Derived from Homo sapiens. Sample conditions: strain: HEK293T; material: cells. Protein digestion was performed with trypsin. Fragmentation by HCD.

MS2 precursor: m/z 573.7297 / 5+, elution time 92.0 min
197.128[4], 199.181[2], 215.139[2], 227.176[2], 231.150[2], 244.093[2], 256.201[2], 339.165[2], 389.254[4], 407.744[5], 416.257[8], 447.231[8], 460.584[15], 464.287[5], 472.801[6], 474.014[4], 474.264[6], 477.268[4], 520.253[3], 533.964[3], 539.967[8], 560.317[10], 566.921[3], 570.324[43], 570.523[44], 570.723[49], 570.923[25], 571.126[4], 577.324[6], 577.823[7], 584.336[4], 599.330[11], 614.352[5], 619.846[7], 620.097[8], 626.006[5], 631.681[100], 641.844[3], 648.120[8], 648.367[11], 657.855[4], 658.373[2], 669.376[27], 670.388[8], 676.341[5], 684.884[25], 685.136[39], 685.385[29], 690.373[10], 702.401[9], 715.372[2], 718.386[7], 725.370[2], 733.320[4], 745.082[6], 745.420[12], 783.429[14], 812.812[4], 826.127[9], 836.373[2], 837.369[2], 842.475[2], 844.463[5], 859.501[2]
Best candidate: KFLKDQVLPPLRDVTNRPEVGSTVR
Assignment confidence: 0.90
PTMs: none; Elemental formula: C127H214N38O37; Monoisotopic mass: 2863.6032 Da; Explained intensity: 55%; Order not fixed by the main ion series: K1-L3, P10-R12, V14-T15, N16-R17, P18-R25
Marked peaks:
197.128[4] = n/a, 199.181[2] = n/a, 215.139[2] = n/a, 227.176[2] = n/a, 231.150[2] = n/a, 244.093[2] = n/a, 256.201[2] = n/a, 339.165[2] = n/a, 389.254[4] = b3, 407.744[5] = n/a, 416.257[8] = n/a, 447.231[8] = n/a, 460.584[15] = n/a, 464.287[5] = n/a, 472.801[6] = n/a, 474.014[4] = n/a, 474.264[6] = n/a, 477.268[4] = n/a, 520.253[3] = n/a, 533.964[3] = n/a, 539.967[8] = n/a, 560.317[10] = n/a, 566.921[3] = n/a, 570.324[43] = precursor-NH3^5, 570.523[44] = precursor-NH3^5 iso1, 570.723[49] = precursor-NH3^5 iso2, 570.923[25] = precursor-NH3^5 iso3, 571.126[4] = n/a, 577.324[6] = n/a, 577.823[7] = n/a, 584.336[4] = b15+++, 599.330[11] = y16+++, 614.352[5] = n/a, 619.846[7] = n/a, 620.097[8] = n/a, 626.006[5] = n/a, 631.681[100] = y17+++, 641.844[3] = n/a, 648.120[8] = n/a, 648.367[11] = n/a, 657.855[4] = y12++, 658.373[2] = n/a, 669.376[27] = y18+++, 670.388[8] = n/a, 676.341[5] = n/a, 684.884[25] = n/a, 685.136[39] = n/a, 685.385[29] = n/a, 690.373[10] = n/a, 702.401[9] = y19+++, 715.372[2] = y13++, 718.386[7] = n/a, 725.370[2] = n/a, 733.320[4] = n/a, 745.082[6] = y20+++, 745.420[12] = y20+++ iso1, 783.429[14] = y21+++, 812.812[4] = n/a, 826.127[9] = y22+++, 836.373[2] = n/a, 837.369[2] = n/a, 842.475[2] = b7-NH3, 844.463[5] = y8, 859.501[2] = b7